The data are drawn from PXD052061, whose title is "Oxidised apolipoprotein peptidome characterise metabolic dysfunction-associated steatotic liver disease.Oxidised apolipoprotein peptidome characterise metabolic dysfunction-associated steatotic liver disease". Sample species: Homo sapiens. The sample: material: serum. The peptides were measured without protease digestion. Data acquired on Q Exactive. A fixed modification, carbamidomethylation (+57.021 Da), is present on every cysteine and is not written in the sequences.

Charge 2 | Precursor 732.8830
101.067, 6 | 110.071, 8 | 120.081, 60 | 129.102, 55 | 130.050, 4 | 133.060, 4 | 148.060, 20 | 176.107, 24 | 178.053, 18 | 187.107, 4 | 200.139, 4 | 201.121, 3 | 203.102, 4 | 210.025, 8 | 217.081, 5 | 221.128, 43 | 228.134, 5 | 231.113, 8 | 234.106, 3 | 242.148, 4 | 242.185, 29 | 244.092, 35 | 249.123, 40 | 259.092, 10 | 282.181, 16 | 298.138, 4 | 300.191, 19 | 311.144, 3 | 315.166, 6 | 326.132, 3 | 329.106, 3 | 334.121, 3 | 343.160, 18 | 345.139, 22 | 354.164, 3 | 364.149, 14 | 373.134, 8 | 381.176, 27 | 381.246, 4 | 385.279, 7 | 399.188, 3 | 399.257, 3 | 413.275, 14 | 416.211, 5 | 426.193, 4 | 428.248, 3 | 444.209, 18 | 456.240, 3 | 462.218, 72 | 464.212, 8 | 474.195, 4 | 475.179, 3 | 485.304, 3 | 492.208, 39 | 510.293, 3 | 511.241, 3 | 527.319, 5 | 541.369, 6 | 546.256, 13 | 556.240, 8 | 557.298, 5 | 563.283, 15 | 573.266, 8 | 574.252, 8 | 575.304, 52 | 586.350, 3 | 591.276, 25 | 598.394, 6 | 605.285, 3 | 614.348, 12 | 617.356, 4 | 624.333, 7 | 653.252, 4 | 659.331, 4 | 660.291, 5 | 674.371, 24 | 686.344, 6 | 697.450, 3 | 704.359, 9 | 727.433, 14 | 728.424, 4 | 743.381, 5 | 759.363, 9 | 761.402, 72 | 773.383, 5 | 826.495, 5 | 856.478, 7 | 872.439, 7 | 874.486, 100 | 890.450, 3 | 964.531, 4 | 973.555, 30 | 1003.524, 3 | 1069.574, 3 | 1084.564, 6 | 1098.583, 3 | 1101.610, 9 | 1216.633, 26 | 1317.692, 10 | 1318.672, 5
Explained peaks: y1+ 148.06, y3+ 334.12, y4+ 462.22, y5+ 575.30, y6+ 674.37, y7+ 761.40, y8+ 874.49, y9+ 973.56, y10+ 1101.61, y11+ 1216.63, b2+ 249.12, b3+ 364.15, b4+ 492.21, b5+ 591.28, b6+ 704.36, b12+ 1317.69, y1-H2O+ 130.05, y2-H2O+ 259.09, y4-H2O+ 444.21, y8-H2O+ 856.48, b2-H2O+ 231.11, b4-H2O+ 474.20, b4-NH3+ 475.18, b5-H2O+ 573.27, b5-NH3+ 574.25, b6-H2O+ 686.34, b7-H2O+ 773.38, a2+ 221.13, a4+ 464.21, a5+ 563.28, int SV 187.11, int QV-CO 200.14, int LS 201.12, int TD 217.08, int QV 228.13, int LK 242.19, int DQ 244.09, int VLS-H2O 282.18, int VLS 300.19, int KGE 315.17, int DQV 343.16, int TDQ 345.14, int VLSV 399.26, int LSVL 413.28, int QVLS 428.25, imm F 120.08
Candidates, best first: {"FTDQVLSVLKGEE": 0.99}
Modifications: none
Elemental formula: C65H105N15O23
Theoretical neutral mass: 1463.7508 Da
Precursor error: +0.5 ppm
Explained intensity: 72%
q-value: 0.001
Neutral mass: 1463.751 Da
Residues whose order the peaks leave open: F1-T2, G11-E12